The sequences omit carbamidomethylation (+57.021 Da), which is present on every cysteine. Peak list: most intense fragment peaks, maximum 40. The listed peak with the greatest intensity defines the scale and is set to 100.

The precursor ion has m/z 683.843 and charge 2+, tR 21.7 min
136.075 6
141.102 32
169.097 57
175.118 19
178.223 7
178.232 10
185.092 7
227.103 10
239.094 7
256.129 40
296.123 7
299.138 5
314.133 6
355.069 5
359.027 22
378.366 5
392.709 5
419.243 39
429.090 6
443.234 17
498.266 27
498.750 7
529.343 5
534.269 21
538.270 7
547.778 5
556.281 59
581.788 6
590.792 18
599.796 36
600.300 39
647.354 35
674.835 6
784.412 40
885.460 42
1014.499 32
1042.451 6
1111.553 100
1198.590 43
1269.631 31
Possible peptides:
1) PASPETHLDMLR - 99%
Mods: none
Backbone bonds with an ion: 10 of 11
Protein: Receptor tyrosine-protein kinase erbB-2 (ERBB2, P04626)
Measured neutral mass: 1365.671 Da
Order not fixed by the main ion series: M10-L11
Identified fragments: 141.102: a2 | 169.097: b2 | 175.118: y1 | 185.092: int(SP) | 227.103: int(PE) | 256.129: b3 | 296.123: int(SPE-18) | 314.133: int(SPE) | 392.709: y6^2+ | 419.243: y3 | 443.234: y7^2+ | 498.750: y8-18^2+ | 534.269: y4 | 556.281: y9^2+ | 590.792: y10-18^2+ | 599.796: y10^2+ | 600.300: y10^2+ M+1 | 647.354: y5 | 674.835: prec-18^2+ | 784.412: y6 | 885.460: y7 | 1014.499: y8 | 1111.553: y9 | 1198.590: y10 | 1269.631: y11

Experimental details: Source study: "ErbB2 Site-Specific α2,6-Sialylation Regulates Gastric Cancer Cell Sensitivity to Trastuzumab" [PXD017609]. The sample was taken from Homo sapiens. Sample details: material: ErbB2 immunoprecipitate, gel band. Digest: trypsin. MS2 spectra: HCD, acquired on Orbitrap Fusion.